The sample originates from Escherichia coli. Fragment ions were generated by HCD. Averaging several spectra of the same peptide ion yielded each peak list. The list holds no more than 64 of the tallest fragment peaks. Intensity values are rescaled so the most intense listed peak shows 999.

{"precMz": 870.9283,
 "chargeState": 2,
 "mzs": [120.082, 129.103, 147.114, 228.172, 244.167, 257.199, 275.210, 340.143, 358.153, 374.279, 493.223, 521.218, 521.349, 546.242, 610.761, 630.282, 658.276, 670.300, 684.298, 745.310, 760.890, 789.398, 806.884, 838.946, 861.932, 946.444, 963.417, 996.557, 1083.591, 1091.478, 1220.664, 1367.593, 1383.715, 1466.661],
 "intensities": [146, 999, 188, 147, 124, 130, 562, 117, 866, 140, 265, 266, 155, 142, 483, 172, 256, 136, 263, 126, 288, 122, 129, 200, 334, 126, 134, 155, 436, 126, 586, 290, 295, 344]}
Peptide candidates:
#1 YGHYHSAFQEFVKK (confident, 99%)
Mods: none | Elemental formula: C83H113N21O21 | Calculated monoisotopic mass: 1739.8420 Da | Matched intensity: 86% | Bond coverage: 12 of 13 | Protein match: Protoporphyrinogen IX dehydrogenase [quinone] (hemG, P0ACB4) | Order not shown by the fragments: A7-F8
Ion assignments:
147.114	y1
275.210	y2
374.279	y3
521.349	y4
996.557	y8
1083.591	y9
1383.715	y11
760.890	y12^2
789.398	y13^2
358.153	b3
521.218	b4
658.276	b5
745.310	b6
963.417	b8
1091.478	b9
546.242	b9^2
610.761	b10^2
1367.593	b11
684.298	b11^2
1466.661	b12
129.103	y1-H2O
257.199	y2-H2O
340.143	b3-H2O
493.223	a4
630.282	a5
861.932	precursor-H2O^2
228.172	internal VK
120.082	immonium F